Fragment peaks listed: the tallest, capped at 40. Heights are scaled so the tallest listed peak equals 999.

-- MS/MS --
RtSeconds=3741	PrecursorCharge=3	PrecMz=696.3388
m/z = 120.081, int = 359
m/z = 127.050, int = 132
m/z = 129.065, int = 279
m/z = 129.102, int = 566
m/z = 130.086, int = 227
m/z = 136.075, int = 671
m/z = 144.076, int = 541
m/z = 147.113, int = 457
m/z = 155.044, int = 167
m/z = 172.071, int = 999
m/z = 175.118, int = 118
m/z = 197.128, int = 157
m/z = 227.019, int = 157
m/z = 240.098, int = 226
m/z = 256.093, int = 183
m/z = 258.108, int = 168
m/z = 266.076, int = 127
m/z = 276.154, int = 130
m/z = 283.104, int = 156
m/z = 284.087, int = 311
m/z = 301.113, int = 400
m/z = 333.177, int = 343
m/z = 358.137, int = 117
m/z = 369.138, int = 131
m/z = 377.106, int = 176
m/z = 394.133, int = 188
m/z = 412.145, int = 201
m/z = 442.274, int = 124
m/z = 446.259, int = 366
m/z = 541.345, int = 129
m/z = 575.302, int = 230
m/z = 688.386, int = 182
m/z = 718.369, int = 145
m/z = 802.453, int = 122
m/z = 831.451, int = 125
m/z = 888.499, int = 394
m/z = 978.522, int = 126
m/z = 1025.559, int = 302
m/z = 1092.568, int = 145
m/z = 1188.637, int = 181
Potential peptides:
* [Carbamyl]-QEQIDNQYHSLLELGEK: moderate, 70%
* other: very low, 30%
Annotated peaks:
147.113 → y1
276.154 → y2
333.177 → y3
446.259 → y4
575.302 → y5
688.386 → y6
888.499 → y8
1025.559 → y9
172.071 → b1
301.113 → b2
129.102 → y1-18
130.086 → y1-17
283.104 → b2-18
284.087 → b2-17
412.145 → b3-17
144.076 → a1
240.098 → internal EQ-18
258.108 → internal EQ
358.137 → internal DNQ
136.075 → Y immonium

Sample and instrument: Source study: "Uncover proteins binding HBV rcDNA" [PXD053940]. The sample was obtained from Homo sapiens. The sample: strain: HepG2-NTCP-K7; material: cell extract; time: 5 min; extract: streptavidin bead pull-down, urea elution. Proteins were subjected to digestion with trypsin. Recorded with HCD fragmentation (instrument: Orbitrap Exploris 480).